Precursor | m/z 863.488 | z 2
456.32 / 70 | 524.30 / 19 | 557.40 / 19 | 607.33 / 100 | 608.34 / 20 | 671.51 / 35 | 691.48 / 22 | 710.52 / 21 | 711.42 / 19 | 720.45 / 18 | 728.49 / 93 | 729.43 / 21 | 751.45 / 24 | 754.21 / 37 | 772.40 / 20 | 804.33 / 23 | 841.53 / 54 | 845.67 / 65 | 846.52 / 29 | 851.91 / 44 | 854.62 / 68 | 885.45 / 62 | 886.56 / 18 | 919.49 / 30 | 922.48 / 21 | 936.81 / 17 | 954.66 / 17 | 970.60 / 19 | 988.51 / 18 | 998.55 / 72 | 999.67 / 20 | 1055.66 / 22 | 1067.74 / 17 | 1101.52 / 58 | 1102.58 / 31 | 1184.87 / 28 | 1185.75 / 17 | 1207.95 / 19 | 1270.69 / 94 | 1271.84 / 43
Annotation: 456.32 -> y4+, 524.30 -> b5-H2O+, 557.40 -> y5+, 671.51 -> y6+, 710.52 -> y7-H2O+, 728.49 -> y7+, 729.43 -> y7+ M+1, 772.40 -> b7+, 841.53 -> y8+, 854.62 -> p-H2O++, 885.45 -> b8+, 886.56 -> b8+ M+1, 954.66 -> y9+, 970.60 -> a9+, 998.55 -> b9+, 999.67 -> b9+ M+1, 1055.66 -> b10+, 1270.69 -> b12+, 1271.84 -> b12+ M+1
Assignment: [+57.0215]-VANSITELIGNTPIVK
How sure: 40%

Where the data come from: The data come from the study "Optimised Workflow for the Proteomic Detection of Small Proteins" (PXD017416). The sample originates from Bacillus subtilis subsp. subtilis str. 168. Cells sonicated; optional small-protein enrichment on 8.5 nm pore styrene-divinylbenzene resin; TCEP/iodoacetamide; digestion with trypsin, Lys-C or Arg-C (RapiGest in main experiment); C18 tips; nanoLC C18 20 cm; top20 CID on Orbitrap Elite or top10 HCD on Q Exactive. Sample details: strain: 168 trp+; material: cells; extract: trypsin digest; method: LTQ Orbitrap Elite, CID. Proteolytic enzyme: trypsin. Tandem mass spectra were obtained by CID. The fragment scans are low resolution (about ±0.5 m/z).